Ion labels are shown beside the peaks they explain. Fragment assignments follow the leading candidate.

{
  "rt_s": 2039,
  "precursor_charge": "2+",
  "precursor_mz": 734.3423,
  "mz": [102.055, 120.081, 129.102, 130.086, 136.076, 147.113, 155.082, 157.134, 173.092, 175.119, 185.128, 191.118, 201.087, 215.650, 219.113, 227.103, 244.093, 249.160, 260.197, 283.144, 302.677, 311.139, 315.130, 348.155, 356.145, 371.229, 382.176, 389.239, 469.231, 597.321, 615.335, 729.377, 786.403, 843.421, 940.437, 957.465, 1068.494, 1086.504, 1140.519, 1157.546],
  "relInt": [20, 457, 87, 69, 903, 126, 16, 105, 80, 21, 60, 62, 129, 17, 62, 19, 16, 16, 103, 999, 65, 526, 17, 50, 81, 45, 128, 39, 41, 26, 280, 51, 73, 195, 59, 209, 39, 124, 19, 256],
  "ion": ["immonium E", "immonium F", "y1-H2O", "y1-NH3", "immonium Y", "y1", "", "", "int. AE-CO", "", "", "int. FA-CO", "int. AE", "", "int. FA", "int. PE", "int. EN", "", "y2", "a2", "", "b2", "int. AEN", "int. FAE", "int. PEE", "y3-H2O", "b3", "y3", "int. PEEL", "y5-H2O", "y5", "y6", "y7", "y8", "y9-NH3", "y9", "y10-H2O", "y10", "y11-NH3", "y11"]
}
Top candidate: YFAENGGNPEELK (99%)
Modified residues: none | Formula: C65H94N16O23 | Monoisotopic mass: 1466.6678 Da | Mass error: +1.5 ppm

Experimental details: Conditions of this sample: organism: mouse gut metagenome; material: faeces. Digestion: trypsin. Setup: Q Exactive HF, HCD.